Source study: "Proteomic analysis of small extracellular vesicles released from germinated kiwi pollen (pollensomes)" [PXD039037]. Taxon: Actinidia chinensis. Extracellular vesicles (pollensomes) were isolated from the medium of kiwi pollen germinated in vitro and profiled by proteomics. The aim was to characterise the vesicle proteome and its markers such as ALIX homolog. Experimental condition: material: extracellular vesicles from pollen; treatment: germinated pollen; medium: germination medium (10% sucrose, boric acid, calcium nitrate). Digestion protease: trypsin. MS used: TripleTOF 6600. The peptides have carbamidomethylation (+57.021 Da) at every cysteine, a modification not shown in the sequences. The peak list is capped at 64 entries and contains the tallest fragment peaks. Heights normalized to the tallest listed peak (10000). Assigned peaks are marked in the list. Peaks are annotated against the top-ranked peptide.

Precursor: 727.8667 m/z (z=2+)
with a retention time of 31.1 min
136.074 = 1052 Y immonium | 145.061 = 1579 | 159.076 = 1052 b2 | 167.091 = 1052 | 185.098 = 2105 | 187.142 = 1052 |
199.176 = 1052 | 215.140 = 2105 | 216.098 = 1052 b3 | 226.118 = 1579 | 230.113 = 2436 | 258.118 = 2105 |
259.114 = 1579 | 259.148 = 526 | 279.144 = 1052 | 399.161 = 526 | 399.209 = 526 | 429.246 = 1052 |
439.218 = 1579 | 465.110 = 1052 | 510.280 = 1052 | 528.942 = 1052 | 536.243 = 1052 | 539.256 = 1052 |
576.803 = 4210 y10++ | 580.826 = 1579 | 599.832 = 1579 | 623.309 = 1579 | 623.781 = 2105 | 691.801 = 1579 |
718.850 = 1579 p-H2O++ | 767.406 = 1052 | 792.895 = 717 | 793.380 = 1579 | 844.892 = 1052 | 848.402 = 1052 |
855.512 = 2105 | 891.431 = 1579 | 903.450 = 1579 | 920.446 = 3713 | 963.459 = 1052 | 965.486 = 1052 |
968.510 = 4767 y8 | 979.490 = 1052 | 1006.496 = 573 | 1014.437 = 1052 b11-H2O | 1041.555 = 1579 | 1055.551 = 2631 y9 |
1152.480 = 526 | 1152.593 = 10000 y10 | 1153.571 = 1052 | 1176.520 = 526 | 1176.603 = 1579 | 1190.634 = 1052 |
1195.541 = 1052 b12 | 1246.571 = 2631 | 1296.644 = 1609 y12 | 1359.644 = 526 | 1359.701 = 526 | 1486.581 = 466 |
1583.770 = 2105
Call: SAGSPSPEFTAYIK
Posterior probability: 0.90
Alternatives: n/a
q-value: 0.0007
From protein: phosphoethanolamine N-methyltransferase (CEY00_Acc21809, A0A2R6P325)
Residues: 389-402
Measured neutral mass: 1453.719 Da
Order taken from the database: S1-A2, P7-Y12, I13-K14